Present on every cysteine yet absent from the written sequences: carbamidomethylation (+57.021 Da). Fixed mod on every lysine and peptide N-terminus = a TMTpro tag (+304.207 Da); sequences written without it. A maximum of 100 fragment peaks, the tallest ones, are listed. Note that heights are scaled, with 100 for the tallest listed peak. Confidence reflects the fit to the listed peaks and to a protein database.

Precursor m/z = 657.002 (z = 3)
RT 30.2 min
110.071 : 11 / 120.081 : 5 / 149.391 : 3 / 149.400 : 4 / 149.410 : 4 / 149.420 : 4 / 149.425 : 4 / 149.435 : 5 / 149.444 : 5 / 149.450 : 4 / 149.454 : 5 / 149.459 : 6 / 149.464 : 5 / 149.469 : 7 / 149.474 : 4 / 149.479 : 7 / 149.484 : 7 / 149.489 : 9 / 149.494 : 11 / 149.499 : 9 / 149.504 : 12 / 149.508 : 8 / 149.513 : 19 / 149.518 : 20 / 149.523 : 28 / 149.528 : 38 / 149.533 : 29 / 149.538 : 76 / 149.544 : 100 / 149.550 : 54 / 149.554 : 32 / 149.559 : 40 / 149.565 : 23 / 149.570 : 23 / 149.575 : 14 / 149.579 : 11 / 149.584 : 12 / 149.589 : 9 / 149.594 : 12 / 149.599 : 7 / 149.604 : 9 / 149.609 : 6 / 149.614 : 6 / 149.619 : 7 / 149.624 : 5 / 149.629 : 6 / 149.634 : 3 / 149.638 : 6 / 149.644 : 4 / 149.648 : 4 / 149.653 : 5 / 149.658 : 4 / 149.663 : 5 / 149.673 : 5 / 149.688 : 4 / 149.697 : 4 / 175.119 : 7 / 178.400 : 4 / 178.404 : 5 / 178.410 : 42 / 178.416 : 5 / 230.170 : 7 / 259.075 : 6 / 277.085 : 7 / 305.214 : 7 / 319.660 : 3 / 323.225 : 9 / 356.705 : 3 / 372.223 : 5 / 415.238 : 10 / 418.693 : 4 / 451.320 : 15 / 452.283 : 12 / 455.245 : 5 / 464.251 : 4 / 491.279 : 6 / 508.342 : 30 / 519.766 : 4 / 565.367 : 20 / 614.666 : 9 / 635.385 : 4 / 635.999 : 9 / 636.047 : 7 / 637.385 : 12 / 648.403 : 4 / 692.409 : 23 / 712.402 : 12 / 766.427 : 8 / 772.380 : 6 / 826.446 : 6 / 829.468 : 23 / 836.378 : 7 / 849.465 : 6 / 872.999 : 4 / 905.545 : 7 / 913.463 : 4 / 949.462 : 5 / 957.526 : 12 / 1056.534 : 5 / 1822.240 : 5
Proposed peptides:
1) FLM[Oxidation]NTEM[Oxidation]EEGK	fairly high, 90%
Modified residues: oxidation on M3 and oxidation on M7; Chemical formula: C72[13C]14H139N15[15N]4O28S2; Intensity explained: 12%; Protein match: Zinc finger protein 507 (ZNF507, Q8TCN5); Position in protein: 414-424; Species: Homo sapiens; Order taken from the database: T5-E6
Marked peaks: imm. F = 120.08; intact tag = 305.21; y1 = 451.32; b1 = 452.28; y2 = 508.34; b2 = 565.37; y3 = 637.39; b3-CH4SO = 648.40; b3 = 712.40; y4 = 766.43; b4 = 826.45; y5-CH4SO = 849.47; y5 = 913.46; b6 = 1056.53
Probably mixed in: GEM[Oxidation]M[Oxidation]DLQHGSLFLR/3 at m/z 657.33, with y1 = 175.12; b2 = 491.28; y5 = 635.39; y6 = 692.41; y7 = 829.47; y8 = 957.53

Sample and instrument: The sample comes from Homo sapiens. Sample conditions: strain: HCT116; material: cell lysate; extract: soluble fraction after 48-58 °C heat gradient; multiplexed treatments: water control, O-acetyl-ADP-ribose, ADP-ribose, nicotinamide, NAD, AMP (1 mM each). Cleavage enzyme: trypsin. Peptides were fragmented with HCD and the spectra were recorded on Orbitrap Fusion Lumos.